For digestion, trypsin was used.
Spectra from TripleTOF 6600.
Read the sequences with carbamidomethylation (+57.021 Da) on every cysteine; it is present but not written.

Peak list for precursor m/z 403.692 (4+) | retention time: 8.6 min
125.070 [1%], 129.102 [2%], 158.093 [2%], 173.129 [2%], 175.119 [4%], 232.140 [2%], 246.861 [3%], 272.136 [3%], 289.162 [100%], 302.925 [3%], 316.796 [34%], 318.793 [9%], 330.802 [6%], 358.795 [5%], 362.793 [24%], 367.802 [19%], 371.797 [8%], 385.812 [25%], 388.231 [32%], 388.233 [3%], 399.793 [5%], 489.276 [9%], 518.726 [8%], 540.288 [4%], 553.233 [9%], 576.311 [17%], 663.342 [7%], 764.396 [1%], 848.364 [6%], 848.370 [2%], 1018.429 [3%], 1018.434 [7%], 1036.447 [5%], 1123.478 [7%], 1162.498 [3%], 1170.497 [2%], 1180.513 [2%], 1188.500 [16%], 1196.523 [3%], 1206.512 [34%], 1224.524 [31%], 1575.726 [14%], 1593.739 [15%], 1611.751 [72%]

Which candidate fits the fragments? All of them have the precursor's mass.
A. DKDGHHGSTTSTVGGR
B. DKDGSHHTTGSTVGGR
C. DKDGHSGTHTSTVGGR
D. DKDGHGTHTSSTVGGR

Candidate D.

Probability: 99%
Peak assignments:
175.119,y1
232.140,y2
289.162,y3
388.231,y4
489.276,y5
576.311,y6
663.342,y7
764.396,y8
553.233,b5
848.364,b8
1036.447,b10
518.726,b10++
1123.478,b11
1224.524,b12
158.093,y1-NH3
272.136,y3-NH3
1018.434,b10-H2O
1206.512,b12-H2O
1196.523,a12
1611.751,parent